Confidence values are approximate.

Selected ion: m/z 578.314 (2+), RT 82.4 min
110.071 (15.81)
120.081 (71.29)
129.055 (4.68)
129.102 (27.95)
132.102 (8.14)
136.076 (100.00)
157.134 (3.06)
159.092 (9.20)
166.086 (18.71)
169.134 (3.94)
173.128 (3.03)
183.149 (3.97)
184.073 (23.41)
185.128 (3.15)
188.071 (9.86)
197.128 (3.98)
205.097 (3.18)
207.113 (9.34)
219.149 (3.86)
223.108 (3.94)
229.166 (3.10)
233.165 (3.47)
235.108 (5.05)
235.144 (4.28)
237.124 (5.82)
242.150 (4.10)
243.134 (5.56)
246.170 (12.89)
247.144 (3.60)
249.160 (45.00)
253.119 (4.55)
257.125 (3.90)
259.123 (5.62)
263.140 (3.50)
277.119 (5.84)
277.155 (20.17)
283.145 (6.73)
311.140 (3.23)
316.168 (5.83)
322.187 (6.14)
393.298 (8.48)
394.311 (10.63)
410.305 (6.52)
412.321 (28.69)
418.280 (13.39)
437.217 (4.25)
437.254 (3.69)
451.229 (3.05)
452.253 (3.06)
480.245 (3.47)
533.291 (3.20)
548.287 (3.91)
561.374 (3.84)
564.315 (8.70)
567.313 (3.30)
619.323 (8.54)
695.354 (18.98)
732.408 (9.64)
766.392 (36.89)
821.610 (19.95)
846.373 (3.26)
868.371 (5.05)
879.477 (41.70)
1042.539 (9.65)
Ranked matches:
  LYLAMLERF - secure, 99%
Elemental formula: C55H86N12O13S | Bond coverage: 8 of 8 | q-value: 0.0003 | Taxon: Homo sapiens | Precursor neutral mass: 1154.613 Da
Annotation:
110.071 (15.81) [?]
120.081 (71.29) [imm(F)]
129.055 (4.68) [?]
129.102 (27.95) [?]
132.102 (8.14) [?]
136.076 (100.00) [imm(Y)]
157.134 (3.06) [int LA-CO]
159.092 (9.20) [?]
166.086 (18.71) [y1]
169.134 (3.94) [?]
173.128 (3.03) [?]
183.149 (3.97) [?]
184.073 (23.41) [?]
185.128 (3.15) [int LA]
188.071 (9.86) [?]
197.128 (3.98) [?]
205.097 (3.18) [?]
207.113 (9.34) [?]
219.149 (3.86) [?]
223.108 (3.94) [?]
229.166 (3.10) [?]
233.165 (3.47) [?]
235.108 (5.05) [?]
235.144 (4.28) [?]
237.124 (5.82) [?]
242.150 (4.10) [?]
243.134 (5.56) [int LE]
246.170 (12.89) [?]
247.144 (3.60) [?]
249.160 (45.00) [a2]
253.119 (4.55) [?]
257.125 (3.90) [?]
259.123 (5.62) [?]
263.140 (3.50) [?]
277.119 (5.84) [?]
277.155 (20.17) [b2]
283.145 (6.73) [?]
311.140 (3.23) [?]
316.168 (5.83) [int LAM]
322.187 (6.14) [y2]
393.298 (8.48) [?]
394.311 (10.63) [?]
410.305 (6.52) [?]
412.321 (28.69) [?]
418.280 (13.39) [?]
437.217 (4.25) [?]
437.254 (3.69) [?]
451.229 (3.05) [y3]
452.253 (3.06) [?]
480.245 (3.47) [?]
533.291 (3.20) [?]
548.287 (3.91) [?]
561.374 (3.84) [?]
564.315 (8.70) [y4]
567.313 (3.30) [?]
619.323 (8.54) [?]
695.354 (18.98) [y5]
732.408 (9.64) [?]
766.392 (36.89) [y6]
821.610 (19.95) [?]
846.373 (3.26) [?]
868.371 (5.05) [?]
879.477 (41.70) [y7]
1042.539 (9.65) [y8]

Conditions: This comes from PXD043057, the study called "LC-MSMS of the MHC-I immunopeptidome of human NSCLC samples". Taxon: Homo sapiens. The sample: material: lung tumor tissue; clinical group: non-small cell lung carcinoma; extract: MHC class I immunoprecipitation (W6/32), eluted peptides. The peptides were measured without protease digestion. Measured on orbitrap.